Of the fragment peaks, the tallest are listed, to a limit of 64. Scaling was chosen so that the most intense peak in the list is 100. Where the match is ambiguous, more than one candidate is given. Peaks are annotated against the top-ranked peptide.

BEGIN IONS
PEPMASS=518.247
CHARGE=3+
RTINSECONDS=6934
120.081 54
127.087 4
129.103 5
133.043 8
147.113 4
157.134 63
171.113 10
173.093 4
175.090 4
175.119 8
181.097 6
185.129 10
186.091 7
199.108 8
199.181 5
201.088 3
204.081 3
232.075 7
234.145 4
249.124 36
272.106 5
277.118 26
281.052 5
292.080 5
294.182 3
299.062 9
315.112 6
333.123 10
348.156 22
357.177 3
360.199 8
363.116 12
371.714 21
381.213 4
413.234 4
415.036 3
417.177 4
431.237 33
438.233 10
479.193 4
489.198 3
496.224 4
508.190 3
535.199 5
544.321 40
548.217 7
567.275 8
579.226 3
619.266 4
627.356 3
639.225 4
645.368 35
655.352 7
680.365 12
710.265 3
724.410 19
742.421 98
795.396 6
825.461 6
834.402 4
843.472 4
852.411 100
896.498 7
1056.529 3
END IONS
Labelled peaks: 175.119 y1 +R, 360.199 y3 +NA, 431.237 y4 +A, 544.321 y5 +L, 645.368 y6 +T, 742.421 y7 +P, 371.714 y7(2+), 843.472 y8 +T, 277.118 b2 +FE, 348.156 b3 +A, 479.193 b4 +M, 639.225 b5 +C[Carbamidomethyl], 710.265 b6 +A, 627.356 y6-H2O, 724.410 y7-H2O, 825.461 y8-H2O, 413.234 y8-H2O(2+), 896.498 y9-H2O, 1056.529 y10-H2O, 249.124 a2, 171.113 internal TP-CO, 173.093 internal AT, 181.097 internal TP-H2O, 199.108 internal TP, 201.088 internal EA, 204.081 internal C[Carbamidomethyl]A-CO, 232.075 internal C[Carbamidomethyl]A, 292.080 internal MC[Carbamidomethyl], 315.112 internal C[Carbamidomethyl]AT-H2O, 333.123 internal C[Carbamidomethyl]AT, 363.116 internal AMC[Carbamidomethyl], 120.081 imm(F), 133.043 imm(C(cam))
Putative peptide: FEAMC[Carbamidomethyl]ATPTLANAR
Certainty: 0.99
Modifications: carbamidomethylation on C5 | Elemental formula: C65H105N19O21S2 | Share of listed intensity explained: 62% | Cleavages seen: 11 of 13 | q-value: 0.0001 | Neutral mass: 1551.719 Da | Residues whose order the peaks leave open: F1-E2, N12-A13
Probable second peptide in the scan: AIGDLEGFSK, charge 2, m/z 518.77; its peaks: 147.113 y1, 185.129 b2, 234.145 y2, 357.177 b4, 381.213 y3, 438.233 y4, 567.275 y5, 680.365 y6, 852.411 y8

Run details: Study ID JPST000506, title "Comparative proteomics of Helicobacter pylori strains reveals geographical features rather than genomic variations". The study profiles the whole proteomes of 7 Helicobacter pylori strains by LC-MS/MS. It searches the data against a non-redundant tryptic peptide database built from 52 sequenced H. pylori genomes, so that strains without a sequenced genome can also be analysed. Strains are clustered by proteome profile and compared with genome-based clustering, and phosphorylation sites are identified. Recorded for this sample: organism: Helicobacter pylori. Proteins were digested with trypsin.